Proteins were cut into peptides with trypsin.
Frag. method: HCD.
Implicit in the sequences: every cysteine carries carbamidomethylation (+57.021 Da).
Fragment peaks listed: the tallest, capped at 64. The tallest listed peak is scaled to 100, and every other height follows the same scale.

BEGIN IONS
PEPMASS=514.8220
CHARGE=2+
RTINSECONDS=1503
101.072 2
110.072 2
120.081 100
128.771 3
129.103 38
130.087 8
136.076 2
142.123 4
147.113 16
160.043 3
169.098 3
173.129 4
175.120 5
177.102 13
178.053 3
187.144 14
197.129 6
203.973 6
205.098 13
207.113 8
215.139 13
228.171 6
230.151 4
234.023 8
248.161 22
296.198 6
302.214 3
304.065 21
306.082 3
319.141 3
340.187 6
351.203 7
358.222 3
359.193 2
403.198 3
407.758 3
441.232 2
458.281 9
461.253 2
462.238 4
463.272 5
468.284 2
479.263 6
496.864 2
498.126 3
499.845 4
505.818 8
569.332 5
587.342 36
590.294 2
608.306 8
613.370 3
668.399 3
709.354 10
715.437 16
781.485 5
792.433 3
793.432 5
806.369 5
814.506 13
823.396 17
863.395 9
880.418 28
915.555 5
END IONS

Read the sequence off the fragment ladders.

Neutral precursor mass: 1027.629 Da, from m/z 514.8220 at charge 2+.

Take water plus a proton (19.018) as the start and read the y series from the C-terminus:
y1 147.113: +128.095 = K
y2 248.161: +101.048 = T
y? 587.342: +339.181 = a gap, not read here
y? 715.437: +128.095 = K
y? 814.506: +99.069 = V
y? 915.555: +101.049 = T
Last y ion to whole peptide (MH+): 113.08 = L/I

Starting from a proton (1.007), the b series reads from the N-terminus:
b2 215.139: +214.132 = a gap that may be L/I + T (this step gives no order)
b? 781.485: +566.346 = a gap, not read here
The last b ion falls 229.14 short of MH+ minus water, which corresponds to a gap that may be K + T (this step gives no order)

Putting the steps together: LTVK(339.181 Da)TK. This is not a full sequence. Any L could be I.

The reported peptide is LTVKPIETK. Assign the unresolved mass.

339.181: PIE, 339.179 by calculation
Peptide mass: 1027.628 Da (calculated).

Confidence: high
Marked peaks: 129.103 y1-H2O; 130.087 y1-NH3; 147.113 y1; 187.144 a2; 197.129 b2-H2O; 215.139 b2; 230.151 y2-H2O; 248.161 y2; 296.198 b3-H2O; 340.187 int(PIE); 358.222 y6++; 359.193 y3-H2O; 407.758 y7++; 441.232 int(PIET); 458.281 y8++; 468.284 int(KPIE); 505.818 precursor-H2O++; 569.332 y5-H2O; 587.342 y5; 715.437 y6; 781.485 b7; 814.506 y7; 915.555 y8
Likely co-fragmented peptide: FGNTEQGFK (2+), giving 205.098 b2; 319.141 b3; 351.203 y3; 479.263 y4; 608.306 y5; 709.354 y6; 823.396 y7; 880.418 y8